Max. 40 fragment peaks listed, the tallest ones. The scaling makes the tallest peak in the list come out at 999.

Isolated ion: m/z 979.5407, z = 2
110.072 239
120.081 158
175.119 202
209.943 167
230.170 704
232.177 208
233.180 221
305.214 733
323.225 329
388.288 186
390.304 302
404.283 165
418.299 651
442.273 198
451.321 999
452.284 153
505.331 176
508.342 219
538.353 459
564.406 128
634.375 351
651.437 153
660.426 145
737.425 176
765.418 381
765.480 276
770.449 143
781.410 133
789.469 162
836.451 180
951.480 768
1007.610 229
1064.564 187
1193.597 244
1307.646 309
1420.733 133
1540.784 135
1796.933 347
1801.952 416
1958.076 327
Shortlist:
1. [+304.2071]-LSEMADLENLSK[+304.2071]: very strong
Elemental formula: C72[13C]14H146N16[15N]4O28S
Error: -1.0 ppm
Organism: Homo sapiens
Observed mass: 1957.067 Da
Marked peaks:
intact tag	305.214
a1	390.304
b1	418.299
y1	451.321
b2	505.331
y2	538.353
b3	634.375
y3	651.437
a4	737.425
b4	765.418
y4	765.480
b5	836.451
b6	951.480
y6	1007.610
b7	1064.564
b8	1193.597
b9	1307.646
b10	1420.733
y11	1540.784
p	1958.076

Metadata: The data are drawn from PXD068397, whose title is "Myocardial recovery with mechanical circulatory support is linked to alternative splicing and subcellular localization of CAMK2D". Organism(s): Homo sapiens. Enzyme: trypsin. The peptides were measured on Q Exactive HF-X. Fragment m/z values are singly charged equivalents where a charge could be assigned, and as recorded otherwise.